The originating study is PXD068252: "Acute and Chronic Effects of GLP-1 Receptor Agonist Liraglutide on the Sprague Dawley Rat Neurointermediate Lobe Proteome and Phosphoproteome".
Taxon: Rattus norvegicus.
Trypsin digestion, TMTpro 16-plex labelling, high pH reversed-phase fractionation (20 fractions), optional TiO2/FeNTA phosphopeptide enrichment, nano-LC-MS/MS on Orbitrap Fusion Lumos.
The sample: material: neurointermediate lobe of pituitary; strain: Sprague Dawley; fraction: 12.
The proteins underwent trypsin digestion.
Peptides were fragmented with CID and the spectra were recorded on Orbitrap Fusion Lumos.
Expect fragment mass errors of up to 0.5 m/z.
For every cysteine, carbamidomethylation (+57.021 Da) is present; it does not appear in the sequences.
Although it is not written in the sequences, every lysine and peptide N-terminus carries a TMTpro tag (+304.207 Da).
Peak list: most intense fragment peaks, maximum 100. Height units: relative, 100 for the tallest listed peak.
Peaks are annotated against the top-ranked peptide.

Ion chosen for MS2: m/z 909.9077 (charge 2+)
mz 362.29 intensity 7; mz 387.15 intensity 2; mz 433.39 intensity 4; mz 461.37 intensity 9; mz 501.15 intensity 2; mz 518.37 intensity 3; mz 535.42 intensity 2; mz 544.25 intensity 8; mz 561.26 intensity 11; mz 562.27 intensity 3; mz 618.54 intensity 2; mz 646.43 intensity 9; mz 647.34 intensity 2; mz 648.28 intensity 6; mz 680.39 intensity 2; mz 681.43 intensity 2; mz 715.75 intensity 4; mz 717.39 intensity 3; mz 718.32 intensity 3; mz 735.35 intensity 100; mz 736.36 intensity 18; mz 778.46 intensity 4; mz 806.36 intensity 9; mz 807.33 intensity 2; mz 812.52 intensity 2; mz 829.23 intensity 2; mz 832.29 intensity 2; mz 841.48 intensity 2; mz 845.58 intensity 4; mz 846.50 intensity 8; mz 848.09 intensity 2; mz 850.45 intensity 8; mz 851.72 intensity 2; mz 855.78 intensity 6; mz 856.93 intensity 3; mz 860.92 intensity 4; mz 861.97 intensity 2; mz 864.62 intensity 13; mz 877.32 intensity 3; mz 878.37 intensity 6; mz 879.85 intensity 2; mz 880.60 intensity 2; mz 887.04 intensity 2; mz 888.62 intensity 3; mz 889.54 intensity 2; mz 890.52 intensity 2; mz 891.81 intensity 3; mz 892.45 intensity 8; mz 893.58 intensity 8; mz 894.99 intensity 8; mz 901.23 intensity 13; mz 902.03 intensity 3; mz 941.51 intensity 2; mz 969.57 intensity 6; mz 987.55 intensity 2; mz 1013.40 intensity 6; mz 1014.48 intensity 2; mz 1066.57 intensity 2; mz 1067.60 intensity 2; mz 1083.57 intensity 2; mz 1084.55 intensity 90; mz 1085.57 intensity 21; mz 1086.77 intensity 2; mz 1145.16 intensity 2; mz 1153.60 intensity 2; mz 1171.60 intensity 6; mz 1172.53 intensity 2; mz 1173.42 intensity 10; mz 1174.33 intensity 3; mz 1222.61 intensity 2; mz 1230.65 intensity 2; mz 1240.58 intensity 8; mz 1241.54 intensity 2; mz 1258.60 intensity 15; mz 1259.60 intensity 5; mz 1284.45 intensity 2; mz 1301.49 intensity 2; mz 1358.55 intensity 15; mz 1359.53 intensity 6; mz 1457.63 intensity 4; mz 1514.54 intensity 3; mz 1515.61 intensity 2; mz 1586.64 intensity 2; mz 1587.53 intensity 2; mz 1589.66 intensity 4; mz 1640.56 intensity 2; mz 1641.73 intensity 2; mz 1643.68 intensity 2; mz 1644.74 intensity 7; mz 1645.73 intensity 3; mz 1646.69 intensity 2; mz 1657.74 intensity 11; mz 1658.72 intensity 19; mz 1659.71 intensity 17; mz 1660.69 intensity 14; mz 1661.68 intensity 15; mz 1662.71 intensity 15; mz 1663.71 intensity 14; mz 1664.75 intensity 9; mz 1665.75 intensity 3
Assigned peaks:
- 561.26: y4
- 648.28: y5 +S
- 735.35: y6 +S
- 850.45: y7 +D
- 1013.40: y8 +Y
- 1173.42: y9 +C
- 1301.49: y10 +Q
- 1358.55: y11 +G
- 1457.63: y12 +V
- 362.29: b1 +G
- 461.37: b2 +V
- 518.37: b3 +G
- 646.43: b4 +Q
- 806.36: b5 +C
- 969.57: b6 +Y
- 1084.55: b7 +D
- 1171.60: b8 +S
- 1258.60: b9 +S
- 1644.74: b12 +PCE
- 544.25: y4-NH3
- 717.39: y6-H2O
- 1066.57: b7-H2O
- 1153.60: b8-H2O
- 1240.58: b9-H2O
- 433.39: a2
- 618.54: a4
- 778.46: a5
- 901.23: precursor-H2O 2+
- 562.27: y4 isotope
- 647.34: b4 isotope
- 736.36: y6 isotope
- 807.33: b5 isotope
- 1014.48: y8 isotope
- 1085.57: b7 isotope
- 1172.53: b8 isotope
- 1174.33: y9 isotope
- 1259.60: b9 isotope
- 1359.53: y11 isotope
- 1645.73: b12 isotope
Peptide candidates:
- GVGQCYDSSPCER [99%]
Modified residues: only the fixed ones; Monoisotopic mass: 1817.7997 Da; Error: +0.6 ppm; Share of listed intensity explained: 62%; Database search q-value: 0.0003; Order not fixed by the main ion series: P10-E12